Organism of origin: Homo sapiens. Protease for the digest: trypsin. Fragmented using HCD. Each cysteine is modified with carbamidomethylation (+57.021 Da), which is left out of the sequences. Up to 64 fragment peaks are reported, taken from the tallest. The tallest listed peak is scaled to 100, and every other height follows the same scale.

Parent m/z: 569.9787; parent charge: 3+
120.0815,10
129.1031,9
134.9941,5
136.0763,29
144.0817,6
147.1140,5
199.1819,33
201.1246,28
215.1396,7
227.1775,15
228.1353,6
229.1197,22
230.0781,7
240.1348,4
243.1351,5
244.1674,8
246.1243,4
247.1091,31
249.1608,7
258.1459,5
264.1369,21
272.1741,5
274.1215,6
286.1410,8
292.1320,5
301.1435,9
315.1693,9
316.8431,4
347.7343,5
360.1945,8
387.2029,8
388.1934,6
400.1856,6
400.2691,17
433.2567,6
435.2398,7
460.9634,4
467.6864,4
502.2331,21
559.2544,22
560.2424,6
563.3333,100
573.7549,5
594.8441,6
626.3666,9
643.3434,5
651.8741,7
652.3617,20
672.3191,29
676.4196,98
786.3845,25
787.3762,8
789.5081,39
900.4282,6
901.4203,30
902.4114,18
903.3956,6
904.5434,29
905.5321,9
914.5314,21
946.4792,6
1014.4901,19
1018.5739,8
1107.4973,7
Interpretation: QYIDGLNN(+0.98)LIYRPK (firm, 98%)
Formula: C78H122N20O23
Calculated mass: 1706.8992 Da
Precursor mass error: +8.8 ppm
Explained intensity: 69%
Organism: Homo sapiens
Residues the ladder does not order: Q1-Y2, G5-L6, N7-N8
What each peak is: 147.11 y(1); 244.17 y(2); 400.27 y(3); 563.33 y(4); 676.42 y(5); 789.51 y(6); 1018.57 y(8); 594.84 y(10)++; 652.36 y(11)++; 435.24 y(11)+++; 292.13 b(2); 129.10 y(1)-H2O; 274.12 b(2)-H2O; 387.20 b(3)-H2O; 388.19 b(3)-NH3; 502.23 b(4)-H2O; 559.25 b(5)-H2O; 560.24 b(5)-NH3; 786.38 b(7)-H2O; 787.38 b(7)-NH3; 901.42 b(8)-H2O; 1014.49 b(9)-H2O; 264.14 a(2); 199.18 internal-LI-CO; 201.12 internal-ID-CO; 227.18 internal-LI; 228.14 internal-LN; 229.12 internal-ID; 230.08 internal-NN(+0.98); 286.14 internal-IDG; 400.19 internal-DGLN; 433.26 internal-IYR; 136.08 Imm-Y